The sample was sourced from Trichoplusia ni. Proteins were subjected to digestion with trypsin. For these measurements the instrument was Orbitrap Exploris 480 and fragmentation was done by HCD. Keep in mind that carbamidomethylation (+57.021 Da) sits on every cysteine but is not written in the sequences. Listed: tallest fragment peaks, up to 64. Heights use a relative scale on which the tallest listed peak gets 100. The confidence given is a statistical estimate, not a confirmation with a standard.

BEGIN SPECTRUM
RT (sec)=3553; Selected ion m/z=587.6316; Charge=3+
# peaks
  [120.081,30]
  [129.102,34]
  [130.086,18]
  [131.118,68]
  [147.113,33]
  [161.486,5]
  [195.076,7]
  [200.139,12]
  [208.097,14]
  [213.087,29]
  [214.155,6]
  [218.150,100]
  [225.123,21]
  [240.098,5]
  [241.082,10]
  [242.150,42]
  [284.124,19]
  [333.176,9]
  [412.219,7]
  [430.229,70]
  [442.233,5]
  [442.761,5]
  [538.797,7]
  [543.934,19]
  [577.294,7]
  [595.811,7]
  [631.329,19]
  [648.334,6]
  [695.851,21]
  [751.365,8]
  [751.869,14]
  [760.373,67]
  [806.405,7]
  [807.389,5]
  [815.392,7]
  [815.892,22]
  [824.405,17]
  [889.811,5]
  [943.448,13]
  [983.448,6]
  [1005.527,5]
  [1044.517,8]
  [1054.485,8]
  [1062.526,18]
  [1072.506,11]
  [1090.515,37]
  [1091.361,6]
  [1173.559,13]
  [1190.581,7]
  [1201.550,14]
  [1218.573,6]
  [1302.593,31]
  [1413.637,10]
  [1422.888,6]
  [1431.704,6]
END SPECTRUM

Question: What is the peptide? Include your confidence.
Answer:
- LQEEADRLGTAFPDAK (confidence 99%)

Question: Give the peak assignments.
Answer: 218.150 -> y2, 430.229 -> y4, 760.373 -> y14++, 242.150 -> b2, 129.102 -> y1-H2O, 147.113 -> y1, 120.081 -> immonium F, 213.087 -> internal PD, 815.892 -> y15-NH3++, 695.851 -> y13++, 225.123 -> b2-NH3, 284.124 -> internal PDA, 631.329 -> y12++, 130.086 -> y1-NH3, 824.405 -> y15++, 751.869 -> y14-H2O++ iso1, 200.139 -> y2-H2O, 333.176 -> y3, 751.365 -> y14-H2O++, 595.811 -> y11++, 577.294 -> y5, 806.405 -> y8, 412.219 -> y4-H2O, 815.392 -> y15-H2O++, 214.155 -> a2, 648.334 -> y6

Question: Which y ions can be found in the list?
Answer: y1, y2, y3, y4, y5, y6, y8, y11, y12, y13, y14 and y15.

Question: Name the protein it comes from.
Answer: Spectrin beta chain, non-erythrocytic 1 isoform X1 (LOC113507246, A0A7E5WZP3), residues 3390 to 3405.

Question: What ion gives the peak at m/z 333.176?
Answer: For m/z 333.176, the assignment is y3: the last 3 residues (DAK), charge 1+.